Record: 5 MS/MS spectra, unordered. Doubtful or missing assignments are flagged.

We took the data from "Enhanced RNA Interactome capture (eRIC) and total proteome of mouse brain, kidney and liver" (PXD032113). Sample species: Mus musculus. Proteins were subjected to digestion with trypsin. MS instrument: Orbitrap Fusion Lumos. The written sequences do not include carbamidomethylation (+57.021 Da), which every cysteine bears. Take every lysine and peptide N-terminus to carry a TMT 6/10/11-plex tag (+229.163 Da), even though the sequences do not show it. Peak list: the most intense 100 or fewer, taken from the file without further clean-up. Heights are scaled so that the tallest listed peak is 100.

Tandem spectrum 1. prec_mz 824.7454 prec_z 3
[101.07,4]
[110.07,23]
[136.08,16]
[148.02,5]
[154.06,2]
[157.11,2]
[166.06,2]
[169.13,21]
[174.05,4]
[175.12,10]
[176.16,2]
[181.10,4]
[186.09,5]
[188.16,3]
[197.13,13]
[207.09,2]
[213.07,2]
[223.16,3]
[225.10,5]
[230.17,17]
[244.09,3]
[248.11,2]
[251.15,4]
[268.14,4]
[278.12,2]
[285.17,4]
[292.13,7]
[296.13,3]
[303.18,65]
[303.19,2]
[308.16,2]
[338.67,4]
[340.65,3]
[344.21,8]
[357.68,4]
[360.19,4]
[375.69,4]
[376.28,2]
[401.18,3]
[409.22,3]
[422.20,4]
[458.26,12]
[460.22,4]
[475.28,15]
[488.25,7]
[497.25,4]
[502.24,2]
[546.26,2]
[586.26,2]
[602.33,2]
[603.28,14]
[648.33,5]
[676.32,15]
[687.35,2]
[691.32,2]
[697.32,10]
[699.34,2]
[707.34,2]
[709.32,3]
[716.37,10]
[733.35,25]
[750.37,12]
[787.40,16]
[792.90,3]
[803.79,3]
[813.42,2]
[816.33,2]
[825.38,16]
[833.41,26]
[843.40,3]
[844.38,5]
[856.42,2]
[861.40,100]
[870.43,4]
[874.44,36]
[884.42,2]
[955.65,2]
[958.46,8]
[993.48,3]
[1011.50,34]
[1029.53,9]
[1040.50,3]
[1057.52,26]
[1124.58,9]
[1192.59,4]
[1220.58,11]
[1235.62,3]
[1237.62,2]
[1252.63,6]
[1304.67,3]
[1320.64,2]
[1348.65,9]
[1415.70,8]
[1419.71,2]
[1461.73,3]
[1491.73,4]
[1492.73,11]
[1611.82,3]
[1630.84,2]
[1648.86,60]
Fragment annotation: 175.12 y1, 303.18 y2, 546.26 y4, 603.28 y5, 716.37 y6, 787.40 y7, 874.44 y8, 1011.50 y9, 1124.58 y10, 1252.63 y11, 1415.70 y12, 1611.82 y14, 344.21 b1, 458.26 b2, 676.32 b3, 733.35 b4, 861.40 b5, 958.46 b6, 1057.52 b7, 1220.58 b8, 1348.65 b9, 1461.73 b10, 157.11 y1-H2O, 285.17 y2-H2O, 401.18 y3-NH3, 586.26 y5-NH3, 699.34 y6-NH3, 856.42 y8-H2O, 993.48 y9-H2O, 497.25 y9-H2O++, 1235.62 y11-NH3, 844.38 b5-NH3, 1040.50 b7-NH3, 870.43 b13-NH3++, 648.33 a3, 833.41 a5, 1029.53 a7, 1192.59 a8, 169.13 int(PV-CO), 186.09 int(GQ), 197.13 int(PV), 207.09 int(HS-H2O), 223.16 int(LH-CO), 225.10 int(HS), 244.09 int(QD), 251.15 int(LH), 278.12 int(HSA-H2O), 292.13 int(YQ), 296.13 int(HSA), 360.19 int(PVY), 409.22 int(LHSA), 488.25 int(QPVY), 101.07 imm Q, 110.07 imm H, 136.08 imm Y, 230.17 whole tag
Best hit: NNW(diox)GQPVYQLHSAIGQDQR (fairly confident)
Mods: dioxidation on W3 | Calculated mass: 2471.2145 Da | Observed mass: 2471.214 Da

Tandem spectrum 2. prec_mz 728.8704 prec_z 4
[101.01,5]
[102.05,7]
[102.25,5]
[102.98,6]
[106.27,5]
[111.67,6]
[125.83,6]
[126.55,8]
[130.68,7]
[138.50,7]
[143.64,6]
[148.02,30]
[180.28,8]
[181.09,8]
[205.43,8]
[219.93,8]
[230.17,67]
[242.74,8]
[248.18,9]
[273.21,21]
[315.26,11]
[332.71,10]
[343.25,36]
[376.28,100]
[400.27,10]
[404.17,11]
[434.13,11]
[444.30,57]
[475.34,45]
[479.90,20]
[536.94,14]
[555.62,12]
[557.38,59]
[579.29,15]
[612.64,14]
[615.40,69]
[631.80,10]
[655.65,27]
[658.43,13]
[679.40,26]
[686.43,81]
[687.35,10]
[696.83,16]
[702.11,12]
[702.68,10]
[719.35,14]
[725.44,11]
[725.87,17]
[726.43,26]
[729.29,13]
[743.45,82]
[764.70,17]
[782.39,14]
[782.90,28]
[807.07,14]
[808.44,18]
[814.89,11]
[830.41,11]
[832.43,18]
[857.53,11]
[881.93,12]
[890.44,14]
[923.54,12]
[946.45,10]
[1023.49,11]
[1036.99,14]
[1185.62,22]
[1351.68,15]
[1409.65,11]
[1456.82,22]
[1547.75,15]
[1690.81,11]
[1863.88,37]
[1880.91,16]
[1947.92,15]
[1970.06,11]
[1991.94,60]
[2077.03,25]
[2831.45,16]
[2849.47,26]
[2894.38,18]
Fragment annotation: 376.28 y1, 475.34 y2, 679.40 y4, 808.44 y5, 814.89 y12++, 1036.99 y16++, 343.25 b1, 444.30 b2, 557.38 b3, 686.43 b4, 743.45 b5, 1185.62 b9, 1863.88 b15, 1991.94 b16, 615.40 y4-CH4SO, 857.53 y6-CH4SO, 1351.68 y10-CH4SO, 782.90 y12-CH4SO++, 725.44 b5-H2O, 923.54 b7-H2O, 315.26 a1, 658.43 a4, 102.05 imm E, 230.17 whole tag
Best hit: ITLEGPTEDVNVAQEQIEGM(ox)VK with a calcium ion in place of two protons (+37.947 Da); the site is not settled (fairly confident)
Observed mass: 2911.452 Da

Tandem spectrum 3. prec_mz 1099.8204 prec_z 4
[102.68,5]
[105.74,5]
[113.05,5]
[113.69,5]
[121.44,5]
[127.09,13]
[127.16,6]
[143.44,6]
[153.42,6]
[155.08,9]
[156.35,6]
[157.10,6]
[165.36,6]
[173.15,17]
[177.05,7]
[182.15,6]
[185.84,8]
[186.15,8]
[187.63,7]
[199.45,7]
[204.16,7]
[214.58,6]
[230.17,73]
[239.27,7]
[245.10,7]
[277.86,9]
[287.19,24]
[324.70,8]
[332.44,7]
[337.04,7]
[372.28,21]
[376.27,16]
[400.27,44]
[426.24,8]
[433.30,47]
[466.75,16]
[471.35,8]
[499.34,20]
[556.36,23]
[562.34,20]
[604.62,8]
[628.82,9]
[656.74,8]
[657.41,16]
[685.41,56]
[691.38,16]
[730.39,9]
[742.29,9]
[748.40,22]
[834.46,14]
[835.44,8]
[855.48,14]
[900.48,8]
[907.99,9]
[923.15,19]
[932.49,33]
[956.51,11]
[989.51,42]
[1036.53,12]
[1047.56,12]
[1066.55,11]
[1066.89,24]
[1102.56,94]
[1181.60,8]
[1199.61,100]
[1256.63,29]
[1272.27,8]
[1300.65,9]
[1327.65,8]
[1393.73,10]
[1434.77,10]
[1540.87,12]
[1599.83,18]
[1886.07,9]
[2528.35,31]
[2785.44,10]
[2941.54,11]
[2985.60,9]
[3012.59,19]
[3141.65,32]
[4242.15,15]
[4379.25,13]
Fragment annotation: 376.27 y1, 433.30 y2, 562.34 y3, 691.38 y4, 748.40 y5, 835.44 y6, 932.49 y7, 466.75 y7++, 989.51 y8, 1102.56 y9, 1199.61 y10, 1256.63 y11, 628.82 y11++, 287.19 b1, 400.27 b2, 499.34 b3, 556.36 b4, 685.41 b5, 855.48 b7, 1540.87 b12, 2528.35 b20, 2785.44 b23, 2941.54 b25, 3012.59 b26, 1047.56 b27+++, 1066.55 b28+++, 730.39 y5-H2O, 1181.60 y10-H2O, 372.28 a2, 471.35 a3, 657.41 a5, 127.09 int(GP-CO), 155.08 int(GP), 157.10 int(VG), 230.17 whole tag, 1066.89 b28+++ 13C
Best hit: GLVGEP(ox)GP(ox)AGSKGESGNKGEP(ox)GSVGAQGPP(ox)GPSGEEGK (leaning)
Observed mass: 4395.252 Da

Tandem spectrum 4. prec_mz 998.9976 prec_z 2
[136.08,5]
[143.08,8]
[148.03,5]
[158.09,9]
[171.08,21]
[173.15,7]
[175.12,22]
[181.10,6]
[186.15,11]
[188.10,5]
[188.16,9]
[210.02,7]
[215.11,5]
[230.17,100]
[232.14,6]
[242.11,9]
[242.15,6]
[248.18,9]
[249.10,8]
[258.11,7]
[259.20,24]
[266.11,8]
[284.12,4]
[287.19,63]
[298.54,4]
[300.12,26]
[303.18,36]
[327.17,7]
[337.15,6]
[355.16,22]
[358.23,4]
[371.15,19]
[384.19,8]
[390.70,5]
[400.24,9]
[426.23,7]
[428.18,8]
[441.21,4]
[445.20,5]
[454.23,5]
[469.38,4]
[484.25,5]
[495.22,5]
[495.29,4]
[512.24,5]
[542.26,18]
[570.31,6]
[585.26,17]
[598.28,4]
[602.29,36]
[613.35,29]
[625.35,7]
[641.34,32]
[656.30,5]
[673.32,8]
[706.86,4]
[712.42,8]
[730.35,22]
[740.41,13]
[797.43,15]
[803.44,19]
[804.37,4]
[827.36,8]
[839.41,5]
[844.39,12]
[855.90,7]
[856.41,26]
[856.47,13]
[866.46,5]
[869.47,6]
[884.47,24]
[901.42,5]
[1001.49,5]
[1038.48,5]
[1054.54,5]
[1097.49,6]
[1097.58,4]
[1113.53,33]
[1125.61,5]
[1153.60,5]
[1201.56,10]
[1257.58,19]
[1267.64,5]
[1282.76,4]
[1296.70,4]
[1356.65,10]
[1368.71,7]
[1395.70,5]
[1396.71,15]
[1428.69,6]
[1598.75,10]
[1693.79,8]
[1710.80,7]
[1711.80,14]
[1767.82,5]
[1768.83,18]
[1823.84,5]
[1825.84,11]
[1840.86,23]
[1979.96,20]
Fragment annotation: 175.12 y1, 232.14 y2, 303.18 y3, 602.29 y6, 673.32 y7, 730.35 y8, 844.39 y9, 1113.53 y12, 1257.58 y14, 1356.65 y15, 1710.80 y19, 855.90 y19++, 287.19 b1, 400.24 b2, 570.31 b4, 641.34 b5, 740.41 b6, 797.43 b7, 884.47 b8, 1054.54 b10, 1153.60 b11, 1267.64 b12, 1395.70 b14, 158.09 y1-NH3, 215.11 y2-NH3, 585.26 y6-NH3, 656.30 y7-NH3, 827.36 y9-NH3, 866.46 b8-H2O, 259.20 a1, 613.35 a5, 712.42 a6, 856.47 a8, 1125.61 a11, 143.08 int(P(ox)G-CO), 171.08 int(P(ox)G), 242.11 int(P(ox)GA), 258.11 int(GSP(ox)), 284.12 int(P(ox)P(ox)G), 300.12 int(P(ox)GE), 355.16 int(P(ox)P(ox)GA), 371.15 int(AP(ox)GE), 384.19 int(P(ox)GVN), 428.18 int(P(ox)GEAG), 441.21 int(P(ox)GVNG), 454.23 int(P(ox)P(ox)GAV), 512.24 int(P(ox)GVNGA), 230.17 whole tag
Best hit: GP(ox)P(ox)GAVGSP(ox)GVNGAP(ox)GEAGR (leaning)
Observed mass: 1995.981 Da

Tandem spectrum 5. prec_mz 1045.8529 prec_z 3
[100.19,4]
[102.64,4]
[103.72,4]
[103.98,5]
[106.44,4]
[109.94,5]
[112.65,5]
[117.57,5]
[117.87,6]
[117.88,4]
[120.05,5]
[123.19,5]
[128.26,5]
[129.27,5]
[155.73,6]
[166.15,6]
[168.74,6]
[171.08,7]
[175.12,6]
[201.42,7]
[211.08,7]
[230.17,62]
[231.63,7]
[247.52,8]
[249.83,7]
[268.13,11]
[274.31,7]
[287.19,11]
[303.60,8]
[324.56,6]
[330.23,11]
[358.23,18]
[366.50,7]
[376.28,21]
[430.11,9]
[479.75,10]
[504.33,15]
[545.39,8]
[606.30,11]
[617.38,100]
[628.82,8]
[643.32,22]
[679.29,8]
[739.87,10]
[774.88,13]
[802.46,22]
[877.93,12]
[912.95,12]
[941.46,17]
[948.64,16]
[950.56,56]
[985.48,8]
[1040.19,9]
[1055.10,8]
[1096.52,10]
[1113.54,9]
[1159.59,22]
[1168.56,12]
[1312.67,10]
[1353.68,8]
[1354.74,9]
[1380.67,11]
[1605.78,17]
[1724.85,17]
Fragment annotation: 376.28 y1, 504.33 y3, 617.38 y4, 802.46 y6, 1312.67 y12, 287.19 b1, 358.23 b2, 643.32 b5, 985.48 b8, 1113.54 b10, 1380.67 b13, 774.88 b15++, 1605.78 b16, 1096.52 b10-NH3, 330.23 a2, 1040.19 precursor-NH3+++, 268.13 int(GPP(ox)), 230.17 whole tag
Best hit: GAP(ox)GDRGEAGPP(ox)GPAGFAGPP(ox)GADGQP(ox)GAK (doubtful)
Observed mass: 3134.537 Da